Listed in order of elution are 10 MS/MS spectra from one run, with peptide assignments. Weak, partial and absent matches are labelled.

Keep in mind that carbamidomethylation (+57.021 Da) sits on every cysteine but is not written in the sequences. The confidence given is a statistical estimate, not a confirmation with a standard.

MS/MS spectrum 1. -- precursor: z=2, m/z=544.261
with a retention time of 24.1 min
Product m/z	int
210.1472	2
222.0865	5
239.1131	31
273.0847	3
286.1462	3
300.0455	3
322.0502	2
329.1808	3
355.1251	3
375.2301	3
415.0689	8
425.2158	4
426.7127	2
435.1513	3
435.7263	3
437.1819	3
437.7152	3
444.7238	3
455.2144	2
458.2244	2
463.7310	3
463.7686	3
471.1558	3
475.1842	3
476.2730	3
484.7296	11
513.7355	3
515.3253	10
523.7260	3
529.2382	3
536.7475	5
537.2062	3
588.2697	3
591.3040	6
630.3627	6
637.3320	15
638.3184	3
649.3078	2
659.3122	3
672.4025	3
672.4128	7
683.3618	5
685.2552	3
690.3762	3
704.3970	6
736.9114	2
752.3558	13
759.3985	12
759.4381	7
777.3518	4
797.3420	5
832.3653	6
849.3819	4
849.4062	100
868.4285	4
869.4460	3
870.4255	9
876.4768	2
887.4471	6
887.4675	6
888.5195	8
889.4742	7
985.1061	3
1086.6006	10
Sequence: THPDFDLSR
Assignment confidence: 0.95
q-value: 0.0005
Taxon: Caulobacter vibrioides
Annotated peaks: 375.2301 [y3], 637.3320 [y5], 752.3558 [y6], 849.4062 [y7], 425.2158 [y7^2+], 239.1131 [b2], 484.7296 [y8-H2O^2+], 475.1842 [int PDFD]
Probable second peptide in the scan: TVQEDGGLIR, charge 2, m/z 544.29; its peaks: 329.1808 [b3], 458.2244 [b4], 515.3253 [y5], 759.3985 [y7]

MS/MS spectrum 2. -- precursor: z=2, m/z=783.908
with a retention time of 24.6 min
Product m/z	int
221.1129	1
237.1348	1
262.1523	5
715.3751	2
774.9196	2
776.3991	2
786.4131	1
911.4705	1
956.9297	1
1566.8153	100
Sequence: VHMASIGRPLAGDSR
Assignment confidence: 0.60
Annotated peaks: 262.1523 [y2], 715.3751 [y7], 237.1348 [b2], 911.4705 [y9-NH3], 774.9196 [parent-H2O^2+], 1566.8153 [parent]

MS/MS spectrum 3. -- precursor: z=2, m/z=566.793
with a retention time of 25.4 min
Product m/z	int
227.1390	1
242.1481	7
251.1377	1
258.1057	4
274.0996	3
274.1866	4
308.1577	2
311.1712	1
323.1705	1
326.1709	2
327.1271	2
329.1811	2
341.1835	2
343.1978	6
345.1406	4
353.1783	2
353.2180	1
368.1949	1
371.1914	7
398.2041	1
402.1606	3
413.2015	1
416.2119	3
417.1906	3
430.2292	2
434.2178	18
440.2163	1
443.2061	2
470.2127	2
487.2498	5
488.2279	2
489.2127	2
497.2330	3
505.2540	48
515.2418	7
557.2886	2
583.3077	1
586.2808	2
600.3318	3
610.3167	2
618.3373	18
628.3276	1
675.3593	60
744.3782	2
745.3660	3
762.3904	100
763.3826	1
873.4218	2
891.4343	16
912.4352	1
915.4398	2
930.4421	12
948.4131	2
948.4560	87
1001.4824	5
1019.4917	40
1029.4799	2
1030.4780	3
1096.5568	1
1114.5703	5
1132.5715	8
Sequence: LAGESGLACVR
Assignment confidence: 0.99
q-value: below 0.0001
Taxon: Caulobacter vibrioides
Annotated peaks: 274.1866 [y2], 434.2178 [y3], 505.2540 [y4], 618.3373 [y5], 675.3593 [y6], 762.3904 [y7], 891.4343 [y8], 948.4560 [y9], 1019.4917 [y10], 242.1481 [b3], 371.1914 [b4], 515.2418 [b6], 628.3276 [b7], 417.1906 [y3-NH3], 488.2279 [y4-NH3], 744.3782 [y7-H2O], 745.3660 [y7-NH3], 873.4218 [y8-H2O], 930.4421 [y9-H2O], 1001.4824 [y10-H2O], 353.1783 [b4-H2O], 440.2163 [b5-H2O], 497.2330 [b6-H2O], 610.3167 [b7-H2O], 343.1978 [a4], 487.2498 [a6], 600.3318 [a7], 1132.5715 [parent], 258.1057 [int AGE], 329.1811 [int SGLA], 345.1406 [int AGES]

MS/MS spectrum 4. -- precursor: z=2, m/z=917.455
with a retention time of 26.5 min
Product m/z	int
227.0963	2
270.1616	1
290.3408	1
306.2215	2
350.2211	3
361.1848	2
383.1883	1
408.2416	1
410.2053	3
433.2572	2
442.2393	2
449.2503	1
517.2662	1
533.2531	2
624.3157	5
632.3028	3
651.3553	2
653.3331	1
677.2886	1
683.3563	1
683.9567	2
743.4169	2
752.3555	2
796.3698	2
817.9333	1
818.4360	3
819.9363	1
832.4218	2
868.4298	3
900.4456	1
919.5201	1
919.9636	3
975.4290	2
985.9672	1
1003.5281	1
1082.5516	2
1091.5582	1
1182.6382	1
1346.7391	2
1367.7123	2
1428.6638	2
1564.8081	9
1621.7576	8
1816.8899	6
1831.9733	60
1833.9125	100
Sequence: VIHGTDEHISLDNVER
Assignment confidence: 0.90
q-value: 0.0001
Taxon: Caulobacter vibrioides
Annotated peaks: 517.2662 [y4], 632.3028 [y5], 832.4218 [y7], 1082.5516 [y9], 1621.7576 [y14], 350.2211 [b3], 752.3555 [b7], 1833.9125 [parent]

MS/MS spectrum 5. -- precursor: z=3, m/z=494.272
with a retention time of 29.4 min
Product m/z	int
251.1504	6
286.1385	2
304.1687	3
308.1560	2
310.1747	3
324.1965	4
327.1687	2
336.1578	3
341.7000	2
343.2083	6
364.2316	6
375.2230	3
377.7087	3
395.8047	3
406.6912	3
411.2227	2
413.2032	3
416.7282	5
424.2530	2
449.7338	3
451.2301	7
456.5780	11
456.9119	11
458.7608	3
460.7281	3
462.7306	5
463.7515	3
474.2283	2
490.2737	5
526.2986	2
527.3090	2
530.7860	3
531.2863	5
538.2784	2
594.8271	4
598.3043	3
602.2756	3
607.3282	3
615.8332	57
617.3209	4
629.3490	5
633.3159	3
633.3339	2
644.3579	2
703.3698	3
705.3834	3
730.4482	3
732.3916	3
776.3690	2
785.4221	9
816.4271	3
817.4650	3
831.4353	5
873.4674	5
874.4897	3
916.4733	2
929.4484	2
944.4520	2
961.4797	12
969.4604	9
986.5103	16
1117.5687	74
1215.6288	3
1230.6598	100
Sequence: IHLGVEGEFRPAR
Assignment confidence: 0.99
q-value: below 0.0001
Taxon: Caulobacter vibrioides
Annotated peaks: 343.2083 [y3], 416.7282 [y7^2+], 961.4797 [y8], 530.7860 [y9^2+], 1117.5687 [y10], 1230.6598 [y11], 615.8332 [y11^2+], 456.5780 [y12^3+], 251.1504 [b2], 364.2316 [b3], 629.3490 [y5-NH3], 944.4520 [y8-NH3], 607.3282 [y11-NH3^2+], 286.1385 [int GVE], 456.9119 [y12^3+ isotope]

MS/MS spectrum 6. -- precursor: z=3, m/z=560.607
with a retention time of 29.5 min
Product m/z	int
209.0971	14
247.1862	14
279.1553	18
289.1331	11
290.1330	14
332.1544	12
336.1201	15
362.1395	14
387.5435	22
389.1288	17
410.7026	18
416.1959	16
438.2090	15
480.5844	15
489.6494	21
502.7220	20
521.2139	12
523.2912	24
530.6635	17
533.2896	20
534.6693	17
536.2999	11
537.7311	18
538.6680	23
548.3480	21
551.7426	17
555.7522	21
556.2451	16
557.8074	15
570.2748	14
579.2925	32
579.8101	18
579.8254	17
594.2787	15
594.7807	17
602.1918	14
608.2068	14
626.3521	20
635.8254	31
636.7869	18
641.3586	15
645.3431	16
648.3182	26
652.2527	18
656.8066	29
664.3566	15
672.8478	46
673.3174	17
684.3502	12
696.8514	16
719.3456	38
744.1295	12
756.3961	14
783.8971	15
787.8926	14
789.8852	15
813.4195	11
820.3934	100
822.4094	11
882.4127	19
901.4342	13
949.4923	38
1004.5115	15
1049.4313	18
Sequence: DGYGEPIKTADGGIMR
Assignment confidence: 0.90
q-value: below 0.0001
Taxon: Caulobacter vibrioides
Annotated peaks: 533.2896 [y5], 648.3182 [y6], 719.3456 [y7], 820.3934 [y8], 410.7026 [y8^2+], 579.8254 [y11^2+], 672.8478 [y13^2+], 336.1201 [b3], 289.1331 [y2-NH3], 635.8254 [y12-NH3^2+], 626.3521 [int PIKTAD]

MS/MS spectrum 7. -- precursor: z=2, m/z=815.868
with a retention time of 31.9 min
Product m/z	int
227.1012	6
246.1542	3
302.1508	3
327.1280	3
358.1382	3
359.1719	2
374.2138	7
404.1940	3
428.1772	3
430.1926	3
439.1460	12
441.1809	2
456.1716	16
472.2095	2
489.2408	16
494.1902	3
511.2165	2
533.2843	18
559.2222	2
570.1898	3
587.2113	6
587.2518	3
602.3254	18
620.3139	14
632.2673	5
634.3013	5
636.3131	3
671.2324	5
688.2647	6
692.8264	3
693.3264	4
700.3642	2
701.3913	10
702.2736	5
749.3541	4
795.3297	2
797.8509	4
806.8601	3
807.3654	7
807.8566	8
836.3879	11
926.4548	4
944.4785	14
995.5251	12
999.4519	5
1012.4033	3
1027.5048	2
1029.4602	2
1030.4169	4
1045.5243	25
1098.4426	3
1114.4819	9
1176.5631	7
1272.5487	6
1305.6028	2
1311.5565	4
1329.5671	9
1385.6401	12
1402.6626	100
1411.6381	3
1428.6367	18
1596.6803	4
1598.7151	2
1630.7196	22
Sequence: AMVGGTDYSESPFNR
Assignment confidence: 0.90
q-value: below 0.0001
Taxon: Caulobacter vibrioides
Annotated peaks: 533.2843 [y4], 620.3139 [y5], 749.3541 [y6], 836.3879 [y7], 999.4519 [y8], 1114.4819 [y9], 1272.5487 [y11], 1329.5671 [y12], 1428.6367 [y13], 302.1508 [b3], 359.1719 [b4], 632.2673 [b7], 795.3297 [b8], 1098.4426 [b11], 1311.5565 [y12-H2O], 806.8601 [parent-H2O^2+], 1630.7196 [parent]
Probable second peptide in the scan: DNPEMTQDVLDQAR, charge 2, m/z 816.37; its peaks: 246.1542 [y2], 327.1280 [b3], 374.2138 [y3], 456.1716 [b4], 489.2408 [y4], 587.2113 [b5], 602.3254 [y5], 701.3913 [y6], 944.4785 [y8], 1030.4169 [b9], 1045.5243 [y9], 1176.5631 [y10], 1305.6028 [y11], 1402.6626 [y12]

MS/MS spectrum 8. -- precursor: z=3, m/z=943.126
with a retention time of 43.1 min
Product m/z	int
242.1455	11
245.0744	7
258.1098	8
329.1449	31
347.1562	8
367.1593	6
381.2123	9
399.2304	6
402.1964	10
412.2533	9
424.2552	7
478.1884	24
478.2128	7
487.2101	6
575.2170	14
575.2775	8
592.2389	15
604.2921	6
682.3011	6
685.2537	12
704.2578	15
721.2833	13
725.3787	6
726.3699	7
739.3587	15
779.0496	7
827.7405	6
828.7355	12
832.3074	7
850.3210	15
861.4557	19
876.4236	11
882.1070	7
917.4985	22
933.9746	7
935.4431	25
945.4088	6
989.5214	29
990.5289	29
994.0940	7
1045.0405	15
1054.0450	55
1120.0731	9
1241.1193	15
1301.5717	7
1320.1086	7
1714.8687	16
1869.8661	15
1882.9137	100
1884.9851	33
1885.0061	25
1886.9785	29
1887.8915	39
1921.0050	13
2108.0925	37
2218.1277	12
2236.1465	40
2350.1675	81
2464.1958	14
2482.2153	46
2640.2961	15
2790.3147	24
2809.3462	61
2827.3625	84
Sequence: STSAMNEEGSLGAIVDLQAGRPFDFSK
Assignment confidence: 0.90
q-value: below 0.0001
Taxon: Caulobacter vibrioides
Annotated peaks: 381.2123 [y3], 917.4985 [y17^2+], 1921.0050 [y18], 989.5214 [y19^2+], 1054.0450 [y20^2+], 2236.1465 [y21], 2350.1675 [y22], 1241.1193 [y23^2+], 347.1562 [b4], 592.2389 [b6], 721.2833 [b7], 850.3210 [b8], 1045.0405 [y20-H2O^2+], 2218.1277 [y21-H2O], 2464.1958 [y23-NH3], 258.1098 [b3-H2O], 329.1449 [b4-H2O], 575.2170 [b6-NH3], 704.2578 [b7-NH3], 832.3074 [b8-H2O], 2827.3625 [parent]

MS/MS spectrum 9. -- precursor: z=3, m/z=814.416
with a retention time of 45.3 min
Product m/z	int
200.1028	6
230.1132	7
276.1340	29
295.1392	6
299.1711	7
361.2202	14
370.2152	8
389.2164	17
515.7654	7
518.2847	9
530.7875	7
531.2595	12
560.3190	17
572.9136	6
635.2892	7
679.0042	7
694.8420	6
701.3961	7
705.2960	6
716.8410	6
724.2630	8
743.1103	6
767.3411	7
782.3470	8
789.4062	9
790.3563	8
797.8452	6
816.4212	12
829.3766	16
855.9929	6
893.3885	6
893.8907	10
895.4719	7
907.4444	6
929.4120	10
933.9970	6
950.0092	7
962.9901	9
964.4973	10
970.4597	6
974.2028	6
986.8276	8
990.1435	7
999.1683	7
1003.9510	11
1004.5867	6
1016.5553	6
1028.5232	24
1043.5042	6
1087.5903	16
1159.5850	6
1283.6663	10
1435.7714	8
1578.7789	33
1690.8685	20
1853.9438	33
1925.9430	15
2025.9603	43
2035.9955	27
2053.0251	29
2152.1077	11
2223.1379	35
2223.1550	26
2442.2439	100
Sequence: FAGLQAYLGHLQHM(+15.99)DDIALRR
Assignment confidence: 0.60
Alternatives: FAGLQAYLGHLQHMDDLDLRK (confidence 0.20)
The fragments do not clearly separate these candidates.
Annotated peaks for the leading candidate: 789.4062 [y13^2+], 1690.8685 [y14], 1853.9438 [y15], 962.9901 [y16^2+], 2053.0251 [y17], 2223.1379 [y19], 276.1340 [b3], 389.2164 [b4], 2035.9955 [y17-NH3], 361.2202 [a4], 299.1711 [int GLQ]

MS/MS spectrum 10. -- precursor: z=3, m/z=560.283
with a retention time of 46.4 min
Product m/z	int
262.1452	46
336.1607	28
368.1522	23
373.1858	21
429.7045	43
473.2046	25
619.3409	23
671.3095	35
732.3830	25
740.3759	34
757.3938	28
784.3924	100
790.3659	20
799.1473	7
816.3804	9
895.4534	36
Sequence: DRDNIGLYLDLESR
Assignment confidence: 0.60
Annotated peaks: 732.3830 [y6], 895.4534 [y7], 671.3095 [b6], 336.1607 [b6^2+], 784.3924 [b7], 373.1858 [y3-H2O]

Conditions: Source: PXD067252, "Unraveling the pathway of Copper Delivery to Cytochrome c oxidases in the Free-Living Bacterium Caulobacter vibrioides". Organism(s): Caulobacter vibrioides NA1000. The sample: strain: NA1000; material: whole cells. Enzyme used for proteolysis: trypsin. MS instrument: timsTOF Pro.